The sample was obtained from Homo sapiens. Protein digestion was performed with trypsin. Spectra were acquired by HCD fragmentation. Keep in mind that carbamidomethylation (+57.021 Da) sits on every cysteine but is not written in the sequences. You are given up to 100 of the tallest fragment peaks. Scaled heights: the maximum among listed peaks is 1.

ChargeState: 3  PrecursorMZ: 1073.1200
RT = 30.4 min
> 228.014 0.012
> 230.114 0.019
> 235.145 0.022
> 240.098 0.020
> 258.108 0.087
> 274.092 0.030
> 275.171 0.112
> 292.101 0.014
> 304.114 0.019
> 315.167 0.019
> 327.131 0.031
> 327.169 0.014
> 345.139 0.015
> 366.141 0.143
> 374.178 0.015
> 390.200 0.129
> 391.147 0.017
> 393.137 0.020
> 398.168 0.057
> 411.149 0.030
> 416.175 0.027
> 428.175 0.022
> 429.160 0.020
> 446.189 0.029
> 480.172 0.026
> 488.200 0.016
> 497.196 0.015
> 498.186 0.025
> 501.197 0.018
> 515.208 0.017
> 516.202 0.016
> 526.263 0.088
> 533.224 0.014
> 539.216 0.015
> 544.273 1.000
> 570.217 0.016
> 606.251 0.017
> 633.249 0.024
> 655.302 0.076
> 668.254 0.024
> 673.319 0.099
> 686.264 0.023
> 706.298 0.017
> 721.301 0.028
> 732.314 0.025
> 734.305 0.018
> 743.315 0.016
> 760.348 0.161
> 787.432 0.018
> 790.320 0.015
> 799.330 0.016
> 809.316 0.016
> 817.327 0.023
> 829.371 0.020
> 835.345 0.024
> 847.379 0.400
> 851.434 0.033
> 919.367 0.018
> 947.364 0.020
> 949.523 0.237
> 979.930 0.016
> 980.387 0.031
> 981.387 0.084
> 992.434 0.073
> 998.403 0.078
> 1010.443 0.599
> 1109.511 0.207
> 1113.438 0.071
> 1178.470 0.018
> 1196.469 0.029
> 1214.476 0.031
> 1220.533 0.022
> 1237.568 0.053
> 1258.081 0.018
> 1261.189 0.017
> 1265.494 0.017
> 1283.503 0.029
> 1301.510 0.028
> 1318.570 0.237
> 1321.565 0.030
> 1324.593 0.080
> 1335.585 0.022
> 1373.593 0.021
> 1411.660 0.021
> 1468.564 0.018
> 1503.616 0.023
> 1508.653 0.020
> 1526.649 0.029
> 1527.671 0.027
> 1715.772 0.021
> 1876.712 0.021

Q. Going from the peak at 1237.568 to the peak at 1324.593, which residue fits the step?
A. The gap amounts to 87.025; the matching residue is serine (S) at residue mass 87.032.

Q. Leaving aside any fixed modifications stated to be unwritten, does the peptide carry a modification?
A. Yes, this peptide carries deamidation on N28.

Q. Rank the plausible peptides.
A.
1. QESTSSTNYDTSTTSTDSSQVYSSEPGN(deam)GAK - 0.99

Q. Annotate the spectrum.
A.
230.114	a_2
240.098	b_2-H2O
258.108	b_2
275.171	y_3
304.114	internal DTS
315.167	internal SQV
327.131	b_3-H2O
345.139	b_3
390.200	y_4
391.147	internal STDS
393.137	internal NYD
398.168	internal PGN(deam)GA
428.175	b_4-H2O
429.160	b_4-NH3
446.189	b_4
515.208	b_5-H2O
516.202	b_5-NH3
533.224	b_5
544.273	y_6
655.302	y_7-H2O
673.319	y_7
721.301	b_7
743.315	y_8-NH3
760.348	y_8
817.327	b_8-H2O
829.371	y_9-H2O
835.345	b_8
847.379	y_9
980.387	b_9-H2O
981.387	b_9-NH3
992.434	y_10-H2O
998.403	b_9
1010.443	y_10
1109.511	y_11
1113.438	b_10
1196.469	b_11-H2O
1214.476	b_11
1220.533	y_12-NH3
1237.568	y_12
1283.503	b_12-H2O
1301.510	b_12
1324.593	y_13
1411.660	y_14
1503.616	b_14
1508.653	y_15-H2O
1526.649	y_15
1876.712	b_18-NH3

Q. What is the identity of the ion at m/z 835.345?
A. mz=835.345; ion=b_8; description=the first 8 residues (QESTSSTN), charge 1+